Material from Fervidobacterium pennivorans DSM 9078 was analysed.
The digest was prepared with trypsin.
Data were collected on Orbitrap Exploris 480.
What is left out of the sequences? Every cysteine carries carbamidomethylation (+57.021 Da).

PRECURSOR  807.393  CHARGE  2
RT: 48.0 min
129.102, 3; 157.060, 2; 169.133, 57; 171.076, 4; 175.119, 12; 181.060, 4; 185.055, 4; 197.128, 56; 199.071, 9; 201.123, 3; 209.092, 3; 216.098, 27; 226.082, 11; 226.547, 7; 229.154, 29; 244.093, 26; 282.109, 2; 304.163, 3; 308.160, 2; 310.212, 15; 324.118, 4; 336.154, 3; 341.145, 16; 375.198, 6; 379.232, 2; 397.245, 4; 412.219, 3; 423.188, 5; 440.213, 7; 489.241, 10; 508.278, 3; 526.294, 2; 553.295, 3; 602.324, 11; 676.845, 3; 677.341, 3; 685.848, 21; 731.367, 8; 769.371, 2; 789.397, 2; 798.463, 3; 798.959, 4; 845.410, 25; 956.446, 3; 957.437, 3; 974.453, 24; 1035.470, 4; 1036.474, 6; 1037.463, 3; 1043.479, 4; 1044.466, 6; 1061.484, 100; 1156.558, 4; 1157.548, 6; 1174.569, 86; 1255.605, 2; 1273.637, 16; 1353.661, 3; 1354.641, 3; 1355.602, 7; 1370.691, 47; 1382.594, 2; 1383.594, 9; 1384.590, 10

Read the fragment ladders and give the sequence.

The precursor m/z of 807.393 at charge 2+ translates to a neutral mass of 1612.771 Da.

y series, read from the C-terminus, beginning at water plus a proton (19.018):
y1 175.119: +156.101 = R
y2 304.163: +129.044 = E
y3 375.198: +71.035 = A
y4 489.241: +114.043 = N
y5 602.324: +113.083 = L/I
y6 731.367: +129.043 = E
y7 845.410: +114.043 = N
y8 974.453: +129.043 = E
y9 1061.484: +87.031 = S
y10 1174.569: +113.085 = L/I
y11 1273.637: +99.068 = V
y12 1370.691: +97.054 = P
Gap between the last y ion and the whole peptide (MH+): 243.09 = a gap consistent with D + Q, or E + N, or G + W

Reading from the N-terminal end, the b series starts at a proton (1.007):
b2 244.093: +243.086 = a gap consistent with D + Q, or E + N, or G + W
b3 341.145: +97.052 = P
b4 440.213: +99.068 = V
b5 553.295: +113.082 = L/I
b7 769.371: +216.076 = a gap consistent with D + T, or E + S

These singly charged ions give only part of the sequence: <243.086>PVLSENELNAER. L is written for L/I.

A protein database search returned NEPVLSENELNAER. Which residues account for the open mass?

243.086 Da is NE, whose residues add up to 243.086.
Calculated mass 1612.769 Da; observed 1612.771 Da.

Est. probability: 0.99
Ions assigned: y9+ at 1061.484 | y10+ at 1174.569 | int. PV-CO at 169.133 | int. PV at 197.128 | y12+ at 1370.691 | a2+ at 216.098 | b2+ at 244.093 | y7+ at 845.410 | y8+ at 974.453 | y12++ at 685.848 | b3+ at 341.145 | y11+ at 1273.637 | int. PVL at 310.212 | y1+ at 175.119 | b2-H2O+ at 226.082 | y5+ at 602.324 | y4+ at 489.241 | y6+ at 731.367 | b4+ at 440.213 | y10-NH3+ at 1157.548 | y9-NH3+ at 1044.466 | y3+ at 375.198 | b4-NH3+ at 423.188 | b3-NH3+ at 324.118 | y10-H2O+ at 1156.558 | int. PVLS at 397.245 | y9-H2O+ at 1043.479 | b5+ at 553.295 | y12-NH3++ at 677.341 | y12-H2O++ at 676.845 | y12-NH3+ at 1353.661 | y8-H2O+ at 956.446 | y2+ at 304.163 | int. LS at 201.123 | a4+ at 412.219 | b7+ at 769.371